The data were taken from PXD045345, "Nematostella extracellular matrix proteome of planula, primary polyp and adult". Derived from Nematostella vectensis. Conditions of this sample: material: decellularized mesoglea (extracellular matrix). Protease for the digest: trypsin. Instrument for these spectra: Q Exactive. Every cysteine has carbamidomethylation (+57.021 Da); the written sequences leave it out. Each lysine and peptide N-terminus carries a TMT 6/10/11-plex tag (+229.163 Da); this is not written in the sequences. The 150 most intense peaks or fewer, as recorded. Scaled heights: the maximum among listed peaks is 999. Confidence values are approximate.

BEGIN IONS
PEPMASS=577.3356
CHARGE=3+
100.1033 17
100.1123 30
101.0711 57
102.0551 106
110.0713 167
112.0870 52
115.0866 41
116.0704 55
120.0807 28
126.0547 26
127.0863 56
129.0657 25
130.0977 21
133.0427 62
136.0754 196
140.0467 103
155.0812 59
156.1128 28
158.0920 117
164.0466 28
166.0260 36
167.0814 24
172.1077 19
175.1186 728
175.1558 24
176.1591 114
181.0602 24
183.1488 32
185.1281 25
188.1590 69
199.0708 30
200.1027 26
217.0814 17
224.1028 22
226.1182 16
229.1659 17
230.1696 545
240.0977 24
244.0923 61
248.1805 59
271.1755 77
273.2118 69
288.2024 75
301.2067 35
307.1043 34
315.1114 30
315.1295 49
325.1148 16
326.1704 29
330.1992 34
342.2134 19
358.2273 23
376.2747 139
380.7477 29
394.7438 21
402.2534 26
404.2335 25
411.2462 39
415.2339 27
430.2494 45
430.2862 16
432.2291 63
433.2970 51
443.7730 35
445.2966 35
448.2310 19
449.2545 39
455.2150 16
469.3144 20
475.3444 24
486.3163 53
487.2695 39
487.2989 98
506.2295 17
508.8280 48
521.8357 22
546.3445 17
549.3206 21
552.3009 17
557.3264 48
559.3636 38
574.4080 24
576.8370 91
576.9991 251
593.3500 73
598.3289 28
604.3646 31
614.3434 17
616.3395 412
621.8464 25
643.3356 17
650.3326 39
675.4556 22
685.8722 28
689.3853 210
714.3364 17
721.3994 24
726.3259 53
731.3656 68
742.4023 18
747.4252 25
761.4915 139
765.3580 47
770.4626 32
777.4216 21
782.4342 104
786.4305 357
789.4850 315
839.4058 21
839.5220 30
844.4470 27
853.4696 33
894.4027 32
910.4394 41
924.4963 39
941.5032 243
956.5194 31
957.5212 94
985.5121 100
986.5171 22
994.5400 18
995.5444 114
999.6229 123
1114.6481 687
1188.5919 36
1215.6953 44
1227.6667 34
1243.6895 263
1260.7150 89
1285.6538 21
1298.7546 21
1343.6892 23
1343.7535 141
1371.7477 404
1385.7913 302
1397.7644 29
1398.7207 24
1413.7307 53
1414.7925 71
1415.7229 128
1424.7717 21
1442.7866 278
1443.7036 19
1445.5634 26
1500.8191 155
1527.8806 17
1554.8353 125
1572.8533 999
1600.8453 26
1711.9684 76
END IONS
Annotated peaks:
mz,ion
175.1186,y1 +R
288.2024,y2 +L
487.2989,y4 +QA
616.3395,y5 +E
731.3656,y6 +D
844.4470,y7 +I
941.5032,y8 +P
1298.7546,y9 +K
1385.7913,y10 +S
432.2291,b2 +DS
789.4850,b3 +K
443.7730,b4^2 +P
999.6229,b5 +I
1114.6481,b6 +D
1243.6895,b7 +E
1371.7477,b8 +Q
1442.7866,b9 +A
158.0920,y1-NH3
271.1755,y2-NH3
342.2134,y3-NH3
598.3289,y5-H2O
714.3364,y6-NH3
1424.7717,b9-H2O
404.2335,a2
761.4915,a3
1215.6953,a7
1343.7535,a8
1414.7925,a9
172.1077,internal-QA-CO
185.1281,internal-AL
200.1027,internal-QA
326.1704,internal-PID
445.2966,internal-SK
455.2150,internal-PIDE
101.0711,imm(Q)
102.0551,imm(E)
112.0870,imm(R-NH3)
230.1696,whole tag
Putative IDs:
1. DSKPIDEQALR, secure, 99%
PTMs: only the fixed ones
Formula: C69[13C]8H130N18[15N]2O24
Calculated monoisotopic mass: 1728.9776 Da
Mass error: +4.3 ppm
Precursor neutral mass: 1728.985 Da